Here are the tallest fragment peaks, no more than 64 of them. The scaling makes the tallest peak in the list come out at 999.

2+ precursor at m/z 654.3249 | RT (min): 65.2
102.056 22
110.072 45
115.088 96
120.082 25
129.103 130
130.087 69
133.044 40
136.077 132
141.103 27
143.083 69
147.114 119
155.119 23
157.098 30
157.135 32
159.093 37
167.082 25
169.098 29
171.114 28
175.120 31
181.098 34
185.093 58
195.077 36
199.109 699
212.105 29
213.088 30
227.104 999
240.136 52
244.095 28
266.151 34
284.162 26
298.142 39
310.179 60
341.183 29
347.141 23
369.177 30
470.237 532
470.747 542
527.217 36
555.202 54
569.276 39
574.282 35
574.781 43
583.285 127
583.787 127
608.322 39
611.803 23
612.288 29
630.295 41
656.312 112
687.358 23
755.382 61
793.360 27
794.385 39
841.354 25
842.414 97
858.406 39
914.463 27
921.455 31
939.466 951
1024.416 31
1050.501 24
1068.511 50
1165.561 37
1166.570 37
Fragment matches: 227.104 internal PQ[+0.9840] | 939.466 y8 | 199.109 internal PQ[+0.9840]-28 | 470.237 y8^2 | 136.077 imm(Y) | 129.103 y1-18 | 583.285 y10^2 | 583.787 y10^2 iso1 | 147.114 y1 | 656.312 y5 | 842.414 y7 | 115.088 a2 | 130.087 y1-17 | 143.083 b2 | 755.382 y6 | 310.179 y2 | 185.093 internal PS | 240.136 b3 | 1068.511 y9 | 574.781 y10-18^2 iso1 | 630.295 internal PSVSC[+57.0215]V | 133.044 imm(C(cam)) | 298.142 internal APQ[+0.9840] | 569.276 y4 | 1166.570 y10 iso1 | 1165.561 y10 | 574.282 y10-18^2 | 266.151 internal PSV-18 | 921.455 y8-18 | 369.177 b4 | 157.098 internal PS-28 | 169.098 internal AP | 341.183 a4 | 141.103 internal AP-28 | 284.162 internal PSV | 167.082 internal PS-18 | 1050.501 y9-18 | 347.141 internal VSC[+57.0215]
Proposed sequence: AAPQ[+0.9840]PSVSC[+57.0215]VYK (confidence 99%)
PTMs: deamidation on Q4 and carbamidomethylation on C9 | Molecular formula: C57H90N14O19S | Calculated monoisotopic mass: 1306.6227 Da | Share of listed intensity explained: 79% | Bonds covered: 9 of 11 | Taxon: Homo sapiens

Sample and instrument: This one is from Homo sapiens. Proteins analysed by LC-MS/MS on a Q Exactive. Recorded for this sample: method: Q Exactive, LC-MS/MS. The protease here was trypsin. Fragmentation used: HCD.